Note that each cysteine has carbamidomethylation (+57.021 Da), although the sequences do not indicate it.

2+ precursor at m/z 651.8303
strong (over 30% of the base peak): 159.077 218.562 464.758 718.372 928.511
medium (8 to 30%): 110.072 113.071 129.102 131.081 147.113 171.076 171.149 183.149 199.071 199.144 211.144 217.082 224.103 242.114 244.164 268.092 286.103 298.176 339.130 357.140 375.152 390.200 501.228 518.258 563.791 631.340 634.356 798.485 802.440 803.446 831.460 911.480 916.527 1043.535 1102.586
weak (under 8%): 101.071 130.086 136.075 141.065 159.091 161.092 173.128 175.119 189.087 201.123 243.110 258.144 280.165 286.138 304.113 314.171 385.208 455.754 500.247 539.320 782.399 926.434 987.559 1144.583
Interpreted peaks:
101.071 immonium Q
129.102 y1-H2O
130.086 y1-NH3
131.081 a2
141.065 b2-H2O
147.113 y1
159.077 b2
161.092 int ST-CO
171.076 int ST-H2O
173.128 int LS-CO
183.149 int PL-CO
189.087 int ST
199.071 int TD-H2O
201.123 int LS
211.144 int PL
217.082 int TD
242.114 b3-H2O
243.110 int QN
258.144 y2-H2O
280.165 int PLS-H2O
286.103 int STD-H2O
298.176 int PLS
304.113 int STD
357.140 b4-H2O
375.152 b4
390.200 y3
455.754 y8-H2O(2+)
464.758 y8(2+)
500.247 y4-H2O
501.228 y4-NH3
518.258 y4
539.320 int PLSIQ
563.791 y10-H2O(2+)
631.340 y5
718.372 y6
831.460 y7
911.480 y8-NH3
928.511 y8
1043.535 y9
1144.583 y10
Assignment: ASTDPLSIQNEK
Probability correct: 99%
Also possible: none in contention
Modified residues: none; Error: -0.2 ppm; Protein: LD18447p (mRF1, Q9VK20); Protein positions: 19-30; Precursor neutral mass: 1301.646 Da; Termini: one end was not made by the enzyme

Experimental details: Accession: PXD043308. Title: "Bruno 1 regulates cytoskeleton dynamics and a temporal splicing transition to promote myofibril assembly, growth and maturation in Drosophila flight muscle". The sample was taken from Drosophila melanogaster. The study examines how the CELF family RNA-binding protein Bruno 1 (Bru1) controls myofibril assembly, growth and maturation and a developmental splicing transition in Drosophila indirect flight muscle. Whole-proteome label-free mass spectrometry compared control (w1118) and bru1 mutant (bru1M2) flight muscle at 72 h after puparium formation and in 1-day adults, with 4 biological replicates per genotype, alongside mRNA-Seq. Recorded for this sample: material: flight muscle. Enzymatic digestion was performed using trypsin. Fragmentation by HCD; spectra measured on Q Exactive HF.